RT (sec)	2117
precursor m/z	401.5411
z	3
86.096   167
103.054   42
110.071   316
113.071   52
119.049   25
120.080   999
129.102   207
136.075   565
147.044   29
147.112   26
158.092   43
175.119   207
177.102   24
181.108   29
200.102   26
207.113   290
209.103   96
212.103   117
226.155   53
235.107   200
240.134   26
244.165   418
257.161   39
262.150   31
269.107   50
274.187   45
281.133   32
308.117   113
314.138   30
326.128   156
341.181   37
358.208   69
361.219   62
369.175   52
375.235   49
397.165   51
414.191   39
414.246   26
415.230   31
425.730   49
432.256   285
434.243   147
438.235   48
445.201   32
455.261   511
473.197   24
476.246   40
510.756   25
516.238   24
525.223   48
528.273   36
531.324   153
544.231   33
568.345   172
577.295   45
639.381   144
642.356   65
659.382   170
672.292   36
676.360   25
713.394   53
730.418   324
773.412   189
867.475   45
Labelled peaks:
175.119,y1
274.187,y2
375.235,y3
432.256,y4
531.324,y5
659.382,y6
730.418,y7
867.475,y8
434.243,y8(2+)
528.273,y10(2+)
473.197,b4
544.231,b5
672.292,b6
158.092,y1-NH3
257.161,y2-NH3
358.208,y3-NH3
414.246,y4-H2O
415.230,y4-NH3
642.356,y6-NH3
713.394,y7-NH3
425.730,y8-NH3(2+)
177.102,a2
445.201,a4
516.238,a5
181.108,int HA-CO
200.102,int AQ
209.103,int HA
269.107,int MH
326.128,int GMH
397.165,int GMHA
110.071,H immonium
120.080,F immonium
Sequence: FGMHAQVGTVR (99%)
Chemical formula: C52H83N17O14S
Mass error: -0.9 ppm
Share of listed intensity explained: 49%
Observed mass: 1201.601 Da
Order not shown by the fragments: G2-M3

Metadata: This sample is of Arabidopsis thaliana origin. The protease used was trypsin. Fragmentation was carried out by HCD, with Orbitrap Fusion as the instrument.